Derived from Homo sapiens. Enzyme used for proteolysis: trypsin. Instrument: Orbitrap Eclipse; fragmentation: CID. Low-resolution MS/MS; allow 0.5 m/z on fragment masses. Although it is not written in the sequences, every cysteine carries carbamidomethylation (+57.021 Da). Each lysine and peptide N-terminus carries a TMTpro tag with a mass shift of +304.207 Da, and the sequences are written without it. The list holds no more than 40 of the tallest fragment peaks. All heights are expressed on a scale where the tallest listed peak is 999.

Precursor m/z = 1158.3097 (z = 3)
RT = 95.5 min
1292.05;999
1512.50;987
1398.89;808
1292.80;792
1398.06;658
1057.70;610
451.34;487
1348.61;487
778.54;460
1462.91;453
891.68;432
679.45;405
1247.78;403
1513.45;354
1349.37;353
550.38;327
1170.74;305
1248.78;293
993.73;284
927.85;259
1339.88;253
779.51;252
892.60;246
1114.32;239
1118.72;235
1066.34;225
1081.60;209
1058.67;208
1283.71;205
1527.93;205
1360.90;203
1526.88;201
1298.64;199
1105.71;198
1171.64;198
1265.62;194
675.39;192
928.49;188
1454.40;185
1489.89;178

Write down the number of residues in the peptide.
26 residues.

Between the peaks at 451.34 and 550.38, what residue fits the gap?
A gap of 99.04 fits valine (V), residue mass 99.07.

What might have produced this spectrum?
QNQPTAIIQVEDQNTGAIENIIVEVK (confidence 99%)

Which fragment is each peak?
451.34: y1, 550.38: y2, 675.39: b3, 679.45: y3, 778.54: y4, 779.51: y4 iso1, 891.68: y5, 892.60: y5 iso1, 1118.72: y7, 1170.74: b8, 1171.64: b8 iso1, 1247.78: y8, 1248.78: y8 iso1, 1265.62: y20(2+), 1292.05: b21(2+), 1298.64: b9, 1348.61: b22(2+), 1360.90: y9, 1398.06: b23(2+), 1526.88: b11, 1527.93: b11 iso1

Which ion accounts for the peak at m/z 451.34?
Ion: y1. m/z: 451.34. Corresponds to the last residue (K), charge 1+.

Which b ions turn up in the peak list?
b3, b8, b9, b11, b21, b22 and b23.